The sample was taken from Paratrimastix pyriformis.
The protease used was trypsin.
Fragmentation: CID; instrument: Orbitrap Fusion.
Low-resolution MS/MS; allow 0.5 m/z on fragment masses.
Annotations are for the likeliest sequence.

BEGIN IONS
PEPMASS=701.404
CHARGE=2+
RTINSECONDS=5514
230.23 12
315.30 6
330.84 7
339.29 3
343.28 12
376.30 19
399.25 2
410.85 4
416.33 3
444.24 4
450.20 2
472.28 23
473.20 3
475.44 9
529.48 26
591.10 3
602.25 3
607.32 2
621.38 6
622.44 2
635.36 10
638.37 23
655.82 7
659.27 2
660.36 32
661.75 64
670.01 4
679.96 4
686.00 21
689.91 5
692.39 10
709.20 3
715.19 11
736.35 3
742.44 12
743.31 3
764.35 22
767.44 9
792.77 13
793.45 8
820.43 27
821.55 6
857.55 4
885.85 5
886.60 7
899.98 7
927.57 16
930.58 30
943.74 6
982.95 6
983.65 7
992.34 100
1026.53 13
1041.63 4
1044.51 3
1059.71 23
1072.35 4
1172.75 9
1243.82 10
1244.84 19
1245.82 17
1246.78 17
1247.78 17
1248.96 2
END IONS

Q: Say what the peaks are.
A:
* 376.30 = y1
* 475.44 = y2
* 638.37 = y3
* 767.44 = y4
* 930.58 = y5
* 1059.71 = y6
* 343.28 = b1
* 472.28 = b2
* 635.36 = b3
* 764.35 = b4
* 927.57 = b5
* 1026.53 = b6
* 621.38 = y3-NH3
* 1041.63 = y6-H2O
* 315.30 = a1
* 444.24 = a2
* 607.32 = a3
* 692.39 = p-H2O^2
* 473.20 = b2 M+1
* 622.44 = y3-NH3 M+1

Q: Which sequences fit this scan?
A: [+229.1629]-LEYEYVK[+229.1629] (near certain)

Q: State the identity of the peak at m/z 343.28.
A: The peak at m/z 343.28 is assigned to b1, which represents the first residue (L), charge 1+.